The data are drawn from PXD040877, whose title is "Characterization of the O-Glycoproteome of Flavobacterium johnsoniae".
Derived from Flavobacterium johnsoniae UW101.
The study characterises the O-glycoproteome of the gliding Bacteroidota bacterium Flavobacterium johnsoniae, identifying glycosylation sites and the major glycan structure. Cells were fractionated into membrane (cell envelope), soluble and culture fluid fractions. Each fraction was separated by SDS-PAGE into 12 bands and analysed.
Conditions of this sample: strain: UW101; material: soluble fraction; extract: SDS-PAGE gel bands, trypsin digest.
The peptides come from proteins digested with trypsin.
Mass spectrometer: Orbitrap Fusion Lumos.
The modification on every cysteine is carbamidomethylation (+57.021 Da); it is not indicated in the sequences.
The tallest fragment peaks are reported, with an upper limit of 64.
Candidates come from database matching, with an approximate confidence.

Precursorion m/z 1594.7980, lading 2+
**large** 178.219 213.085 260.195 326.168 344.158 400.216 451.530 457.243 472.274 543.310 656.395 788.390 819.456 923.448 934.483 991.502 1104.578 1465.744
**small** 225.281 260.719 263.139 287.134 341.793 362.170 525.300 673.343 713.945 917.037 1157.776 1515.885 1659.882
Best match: LGASALM(+15.99)QGLADGYFVLPYTIGDYLAPDIK
Estimated probability: 90%
Modified residues: oxidation on M7
Monoisotopic mass: 3187.6151 Da
Share of listed intensity explained: 77%
Bonds covered: 11 of 29
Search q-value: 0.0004
Observed mass: 3187.581 Da
Peaks accounted for: 213.085 is int. PD | 260.195 is y2 | 287.134 is int. GASA | 326.168 is int. PDI | 344.158 is int. PYT-H2O | 362.170 is int. PYT | 400.216 is b5 | 472.274 is y4 | 525.300 is y5-H2O | 543.310 is y5 | 656.395 is y6 | 788.390 is b8 | 819.456 is y7 | 934.483 is y8 | 991.502 is y9 | 1104.578 is y10 | 1465.744 is y13 | 1659.882 is y15-H2O